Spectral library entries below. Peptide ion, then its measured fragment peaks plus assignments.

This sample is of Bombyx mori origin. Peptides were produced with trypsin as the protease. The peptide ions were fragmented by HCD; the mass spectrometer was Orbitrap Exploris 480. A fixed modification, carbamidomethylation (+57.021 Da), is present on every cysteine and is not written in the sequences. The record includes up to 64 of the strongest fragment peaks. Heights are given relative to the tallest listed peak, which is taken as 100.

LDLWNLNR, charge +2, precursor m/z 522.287
112.112, 63
120.081, 26
128.107, 11
129.102, 7
130.065, 6
136.076, 26
141.103, 16
147.113, 10
157.134, 6
158.093, 9 "y1-17"
159.092, 40 "W immonium"
175.119, 55 "y1"
183.113, 17
187.144, 8
195.186, 4
201.124, 40 "a2"
225.197, 81
228.135, 6 "internal NL"
229.118, 49 "b2"
253.192, 13
260.196, 6
265.119, 5
272.136, 9 "y2-17"
272.177, 10 "internal LW-28"
273.119, 7
283.145, 7
289.162, 17 "y2"
296.198, 4
300.170, 8 "internal LW"
301.128, 6 "internal WN"
304.130, 4
305.162, 5
315.131, 6
330.182, 11
332.124, 7
342.202, 4 "b3"
343.169, 5
372.192, 4
386.167, 8
399.205, 4
402.246, 22 "y3"
414.216, 4 "internal LWN"
417.217, 9
427.197, 7
437.215, 20
445.208, 6
445.281, 5
482.289, 5
499.264, 13 "y4-17"
516.290, 82 "y4"
533.236, 13
583.256, 4
600.277, 66
645.359, 10
669.310, 4
685.344, 8 "y5-17"
687.313, 7
702.370, 100 "y5"
792.427, 46
815.454, 54 "y6"
830.458, 5
913.414, 6
930.480, 52 "y7"
931.392, 46
Assignment confidence: confident, 99%